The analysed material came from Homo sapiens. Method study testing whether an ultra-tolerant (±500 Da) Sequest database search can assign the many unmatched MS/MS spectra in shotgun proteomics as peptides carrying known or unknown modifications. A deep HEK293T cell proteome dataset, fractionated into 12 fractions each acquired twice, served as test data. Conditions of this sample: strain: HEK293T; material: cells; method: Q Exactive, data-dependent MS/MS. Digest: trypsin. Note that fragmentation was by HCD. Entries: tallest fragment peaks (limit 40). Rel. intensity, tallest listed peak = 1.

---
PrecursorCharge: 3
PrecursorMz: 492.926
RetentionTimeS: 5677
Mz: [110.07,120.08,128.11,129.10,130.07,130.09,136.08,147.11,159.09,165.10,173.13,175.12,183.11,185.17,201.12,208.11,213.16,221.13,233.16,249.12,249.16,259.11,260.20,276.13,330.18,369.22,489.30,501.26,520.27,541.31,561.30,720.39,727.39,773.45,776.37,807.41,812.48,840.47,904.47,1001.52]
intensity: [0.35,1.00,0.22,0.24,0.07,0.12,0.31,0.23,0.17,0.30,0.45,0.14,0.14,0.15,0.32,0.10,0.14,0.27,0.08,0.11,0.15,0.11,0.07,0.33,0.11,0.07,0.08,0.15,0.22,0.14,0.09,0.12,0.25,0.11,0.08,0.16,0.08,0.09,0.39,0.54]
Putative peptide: VTFQPPSSIGC[Carbamidomethyl]RK
Estimated probability: 0.99
PTMs: carbamidomethylation on C11
Chemical formula: C64H105N19O19S
Calculated monoisotopic mass: 1475.7555 Da
Matched intensity: 59%
Cleavages seen: 7 of 12
Source protein: Shootin-1 (SHTN1, A0MZ66)
Protein's organism: Homo sapiens
Observed mass: 1475.756 Da
Stretches of unproven order: V1-T2, F3-Q4, S8-I9, G10-R12
Matched peaks: imm(F) 120.08, y1-18 129.10, y1-17 130.09, y1 147.11, a2 173.13, b2-18 183.11, b2 201.12, TF-28 internal 221.13, TF internal 249.12, FQ internal 276.13, b3-18 330.18, y9^2 501.26, y4 520.27, y6 720.39, y7 807.41, y8 904.47, y9 1001.52